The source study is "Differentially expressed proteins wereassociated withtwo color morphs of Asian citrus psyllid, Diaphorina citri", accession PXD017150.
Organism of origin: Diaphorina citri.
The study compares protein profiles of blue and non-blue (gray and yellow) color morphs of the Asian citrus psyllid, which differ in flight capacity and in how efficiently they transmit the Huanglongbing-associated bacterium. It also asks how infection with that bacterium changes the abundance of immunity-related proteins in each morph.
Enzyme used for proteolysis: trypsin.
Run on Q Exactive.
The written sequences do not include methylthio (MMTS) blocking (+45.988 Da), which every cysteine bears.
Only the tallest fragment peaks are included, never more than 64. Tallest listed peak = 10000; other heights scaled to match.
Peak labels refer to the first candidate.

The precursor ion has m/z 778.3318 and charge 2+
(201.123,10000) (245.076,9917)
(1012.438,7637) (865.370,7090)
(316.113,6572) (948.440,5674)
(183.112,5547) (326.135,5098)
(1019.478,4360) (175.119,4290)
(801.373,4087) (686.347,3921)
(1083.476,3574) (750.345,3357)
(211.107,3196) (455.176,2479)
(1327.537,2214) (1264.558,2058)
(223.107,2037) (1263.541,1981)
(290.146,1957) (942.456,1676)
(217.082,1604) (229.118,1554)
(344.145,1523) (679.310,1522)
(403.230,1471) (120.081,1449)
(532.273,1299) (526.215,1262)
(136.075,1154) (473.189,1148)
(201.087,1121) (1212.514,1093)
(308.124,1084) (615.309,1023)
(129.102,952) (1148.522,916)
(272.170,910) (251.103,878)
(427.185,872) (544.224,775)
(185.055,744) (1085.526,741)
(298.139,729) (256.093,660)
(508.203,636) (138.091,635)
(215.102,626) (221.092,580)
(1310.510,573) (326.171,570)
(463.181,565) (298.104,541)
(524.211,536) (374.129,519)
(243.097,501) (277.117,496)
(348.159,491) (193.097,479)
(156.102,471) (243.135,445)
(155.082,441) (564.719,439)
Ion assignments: y1 175.119, y2 290.146, y3 403.230, y4 532.273, y5 679.310, y6 750.345, y7 865.370, y8 1012.438, y9 1083.476, y10 1212.514, y11 1327.537, b2 229.118, b3 344.145, b4 473.189, b5 544.224, y5-CH4SO 615.309, y6-CH4SO 686.347, y7-CH4SO 801.373, y8-CH4SO 948.440, y9-CH4SO 1019.478, y10-CH4SO 1148.522, y11-CH4SO 1263.541, y11-NH3 1310.510, b2-H2O 211.107, b3-H2O 326.135, b4-H2O 455.176, b5-H2O 526.215, a2 201.123, internal EA 201.087, internal VD 215.102, internal DE-CO 217.082, internal EI 243.135, internal DE 245.076, internal DEA-H2O 298.104, internal DEA 316.113, internal DEAF 463.181, imm(F) 120.081
Rank 1: EVDEAFDAM(+15.99)EIDR [0.99]
Mods: oxidation on M9
Theoretical neutral mass: 1554.6508 Da
Mass error: -1.1 ppm
Backbone bonds with an ion: 11 of 12
From protein: Myosin regulatory light chain 2 (LOC103515034, A0A3Q0J580)
Position in protein: 98-110
Measured neutral mass: 1554.649 Da
Order taken from the database: E1-V2